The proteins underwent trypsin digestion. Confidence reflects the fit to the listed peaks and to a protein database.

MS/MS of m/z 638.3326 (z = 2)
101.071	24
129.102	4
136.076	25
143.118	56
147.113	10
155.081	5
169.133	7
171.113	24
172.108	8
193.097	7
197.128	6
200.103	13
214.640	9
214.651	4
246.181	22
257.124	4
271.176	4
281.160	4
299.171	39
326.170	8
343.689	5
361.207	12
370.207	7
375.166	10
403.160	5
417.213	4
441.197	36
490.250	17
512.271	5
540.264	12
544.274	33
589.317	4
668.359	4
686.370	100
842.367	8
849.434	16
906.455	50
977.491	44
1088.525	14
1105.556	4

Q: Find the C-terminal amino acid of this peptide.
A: Lysine, written K.

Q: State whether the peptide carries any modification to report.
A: Modifications to report: none.

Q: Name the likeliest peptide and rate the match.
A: GIQAGYPVEDVK
Estimated confidence: 0.99

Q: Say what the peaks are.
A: 147.113 is y1, 246.181 is y2, 361.207 is y3, 490.250 is y4, 589.317 is y5, 686.370 is y6, 343.689 is y6++, 849.434 is y7, 906.455 is y8, 977.491 is y9, 1105.556 is y10, 171.113 is b2, 299.171 is b3, 370.207 is b4, 129.102 is y1-H2O, 668.359 is y6-H2O, 1088.525 is y10-NH3, 544.274 is y10-H2O++, 281.160 is b3-H2O, 143.118 is a2, 271.176 is a3, 169.133 is int. PV-CO, 172.108 is int. QA-CO, 197.128 is int. PV, 200.103 is int. QA, 257.124 is int. QAG, 326.170 is int. PVE, 417.213 is int. GYPV, 441.197 is int. PVED, 540.264 is int. PVEDV, 101.071 is Imm-Q, 136.076 is Imm-Y

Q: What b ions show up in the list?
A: b2, b3 and b4.

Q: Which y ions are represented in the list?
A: y1, y2, y3, y4, y5, y6, y7, y8, y9 and y10.